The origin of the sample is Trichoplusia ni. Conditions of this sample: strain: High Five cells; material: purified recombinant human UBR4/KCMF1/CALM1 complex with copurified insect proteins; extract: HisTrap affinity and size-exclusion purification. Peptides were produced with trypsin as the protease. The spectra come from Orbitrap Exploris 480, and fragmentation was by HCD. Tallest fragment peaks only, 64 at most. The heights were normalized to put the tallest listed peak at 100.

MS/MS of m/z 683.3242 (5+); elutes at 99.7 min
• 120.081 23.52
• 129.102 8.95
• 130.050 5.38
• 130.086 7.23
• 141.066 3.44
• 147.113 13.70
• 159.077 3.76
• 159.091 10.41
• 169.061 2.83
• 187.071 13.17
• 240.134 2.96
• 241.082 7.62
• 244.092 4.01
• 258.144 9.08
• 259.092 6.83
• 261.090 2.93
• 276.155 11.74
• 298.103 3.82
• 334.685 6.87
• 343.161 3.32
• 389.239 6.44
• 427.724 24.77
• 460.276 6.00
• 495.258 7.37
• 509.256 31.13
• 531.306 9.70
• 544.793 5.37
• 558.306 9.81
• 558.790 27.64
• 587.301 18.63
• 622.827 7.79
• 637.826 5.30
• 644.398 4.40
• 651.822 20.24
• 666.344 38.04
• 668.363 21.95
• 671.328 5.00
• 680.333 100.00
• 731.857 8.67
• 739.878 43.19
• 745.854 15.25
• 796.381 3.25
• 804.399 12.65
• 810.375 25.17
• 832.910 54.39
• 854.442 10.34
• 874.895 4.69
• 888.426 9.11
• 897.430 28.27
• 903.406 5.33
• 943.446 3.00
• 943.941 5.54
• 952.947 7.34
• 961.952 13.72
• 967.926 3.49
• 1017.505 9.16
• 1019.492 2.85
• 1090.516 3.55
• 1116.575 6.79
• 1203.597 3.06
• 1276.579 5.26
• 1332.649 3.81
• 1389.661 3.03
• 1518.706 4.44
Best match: (+57.02)-RAFVHWYVGEGMEEGEFSEAREDLAALEK
Match probability: 0.45
Other contenders: RAFVH(+57.02)WYVGEGMEEGEFSEAREDLAALEK [0.25]
Too few site-determining ions to place the modification firmly.
Measured neutral mass: 3411.585 Da
Fragment matches for the first candidate:
mz,ion
120.081,F immonium
129.102,y1-18
130.086,y1-17
147.113,y1
159.077,internal GE-28
159.091,W immonium
169.061,internal GE-18
187.071,internal GE
241.082,internal EE-18
244.092,internal GEG
258.144,y2-18
259.092,internal EE
261.090,internal ME
276.155,y2
334.685,b5^2
343.161,internal VGEG
389.239,y3
427.724,b6^2
460.276,y4
509.256,b7^2
531.306,b4
558.306,y10^2
558.790,b8^2
587.301,b9^2
622.827,y11^2
644.398,y6
651.822,b10^2
666.344,y12^2
668.363,b5
671.328,b11-18^2
680.333,b11^2
739.878,y13^2
745.854,b12^2
804.399,y14^2
810.375,b13^2
832.910,y15^2
854.442,b6
874.895,b14^2
888.426,y16-18^2
897.430,y16^2
903.406,b15^2
952.947,y17-18^2
961.952,y17^2
967.926,b16^2
1017.505,b7
1116.575,b8